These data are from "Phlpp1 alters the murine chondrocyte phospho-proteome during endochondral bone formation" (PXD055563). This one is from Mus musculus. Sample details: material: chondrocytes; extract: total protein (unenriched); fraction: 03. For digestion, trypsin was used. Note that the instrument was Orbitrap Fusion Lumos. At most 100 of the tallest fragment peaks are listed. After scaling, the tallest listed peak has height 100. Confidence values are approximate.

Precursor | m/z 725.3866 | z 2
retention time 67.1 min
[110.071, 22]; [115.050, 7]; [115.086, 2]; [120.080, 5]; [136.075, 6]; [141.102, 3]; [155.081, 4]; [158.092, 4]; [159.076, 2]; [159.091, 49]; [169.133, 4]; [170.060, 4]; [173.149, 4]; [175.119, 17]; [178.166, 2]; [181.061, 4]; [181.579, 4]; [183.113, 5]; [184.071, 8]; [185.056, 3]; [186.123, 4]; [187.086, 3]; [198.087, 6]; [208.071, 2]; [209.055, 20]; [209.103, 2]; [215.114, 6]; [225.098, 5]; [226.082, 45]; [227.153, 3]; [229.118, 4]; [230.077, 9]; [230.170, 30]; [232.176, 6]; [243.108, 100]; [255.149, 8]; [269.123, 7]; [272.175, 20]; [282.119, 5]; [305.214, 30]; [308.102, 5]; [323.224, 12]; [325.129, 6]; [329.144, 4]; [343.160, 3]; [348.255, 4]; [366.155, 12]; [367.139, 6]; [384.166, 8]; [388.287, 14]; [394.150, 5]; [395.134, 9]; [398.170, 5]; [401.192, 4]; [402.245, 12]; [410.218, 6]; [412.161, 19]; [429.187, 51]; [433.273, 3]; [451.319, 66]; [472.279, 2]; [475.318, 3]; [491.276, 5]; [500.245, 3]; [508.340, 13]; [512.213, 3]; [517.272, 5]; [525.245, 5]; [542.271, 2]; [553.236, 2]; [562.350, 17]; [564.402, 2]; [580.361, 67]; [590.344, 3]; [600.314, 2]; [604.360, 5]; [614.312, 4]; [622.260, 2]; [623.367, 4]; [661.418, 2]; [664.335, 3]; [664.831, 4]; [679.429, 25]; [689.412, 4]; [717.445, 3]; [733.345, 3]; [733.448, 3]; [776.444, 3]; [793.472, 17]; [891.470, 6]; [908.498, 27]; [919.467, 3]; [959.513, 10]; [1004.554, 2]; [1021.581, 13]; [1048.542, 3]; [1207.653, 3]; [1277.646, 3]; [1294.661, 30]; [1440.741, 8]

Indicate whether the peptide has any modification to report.
Yes, list a TMTpro tag on K9.

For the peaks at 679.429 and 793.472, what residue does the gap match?
A residue mass of 114.043, that of asparagine (N), matches the observed gap of 114.043.

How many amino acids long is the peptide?
The peptide is 9 residues long.

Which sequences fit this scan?
NQWIDNVEK[+304.2071]
Probability correct: 0.99

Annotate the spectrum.
  243.108 b2
  580.361 y2
  451.319 y1
  429.187 b3
  159.091 W immonium
  226.082 b2-NH3
  305.214 whole tag
  908.498 y5
  679.429 y3
  412.161 b3-NH3
  793.472 y4
  562.350 y2-H2O
  1021.581 y6
  230.077 int. DN
  215.114 a2
  891.470 y5-NH3
  525.245 b4-NH3
  225.098 b2-H2O
  229.118 int. ID
  401.192 a3
  329.144 int. DNV
  343.160 int. IDN
  776.444 y4-NH3
  1207.653 y7
  661.418 y3-H2O
  1004.554 y6-NH3
  542.271 b4